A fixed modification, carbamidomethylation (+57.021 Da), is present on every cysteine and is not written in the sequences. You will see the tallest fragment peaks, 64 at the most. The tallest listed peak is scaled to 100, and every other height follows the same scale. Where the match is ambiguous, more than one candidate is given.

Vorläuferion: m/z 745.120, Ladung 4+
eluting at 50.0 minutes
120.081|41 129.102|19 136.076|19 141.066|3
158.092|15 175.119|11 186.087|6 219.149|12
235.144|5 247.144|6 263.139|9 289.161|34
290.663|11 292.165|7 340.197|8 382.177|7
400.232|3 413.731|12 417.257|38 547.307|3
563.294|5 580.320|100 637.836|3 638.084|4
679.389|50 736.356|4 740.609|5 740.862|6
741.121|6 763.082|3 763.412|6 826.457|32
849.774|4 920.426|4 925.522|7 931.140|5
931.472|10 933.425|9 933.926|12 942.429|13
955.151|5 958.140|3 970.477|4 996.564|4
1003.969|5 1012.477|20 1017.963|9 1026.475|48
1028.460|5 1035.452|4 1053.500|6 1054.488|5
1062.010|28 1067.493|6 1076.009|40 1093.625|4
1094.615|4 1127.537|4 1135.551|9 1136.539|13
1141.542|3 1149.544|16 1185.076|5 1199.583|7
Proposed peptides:
#1 NAEDMEVRWFRSQFSPAVFVYKGGR as its M+1 isotope: fairly confident, 90%
Elemental formula: C135H198N38O37S
Theoretical neutral mass: 2975.4501 Da
Precursor neutral mass: 2976.451 Da (M+1 peak)
Ions assigned:
y5	580.320
y6	679.389
b17++	1026.475
imm F	120.081
b18++	1076.009
y4	417.257
y3	289.161
y7	826.457
imm Y	136.076
b19++	1149.544
a2	158.092
b15++	942.429
int. VF-CO	219.149
y7++	413.731
b15-H2O++ isotope	933.926
y5++	290.663
y1	175.119
y23+++ isotope	931.472
int. VY	263.139
b17-NH3++	1017.963
b15-H2O++	933.425
y6++	340.197
y8	925.522
int. YK	292.165
b18-NH3++	1067.493
b2	186.087
precursor-NH3++++ isotope	740.862
int. VF	247.144
y19+++ isotope	763.412
precursor-NH3++++	740.609
y23+++	931.140
y5-NH3	563.294
int. VY-CO	235.144
y10	1093.625
y21+++	849.774
y9	996.564
y4-NH3	400.232
y19+++	763.082
y10++	547.307

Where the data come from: Source species: Homo sapiens. The protease here was trypsin. The technique used to fragment the peptides was HCD.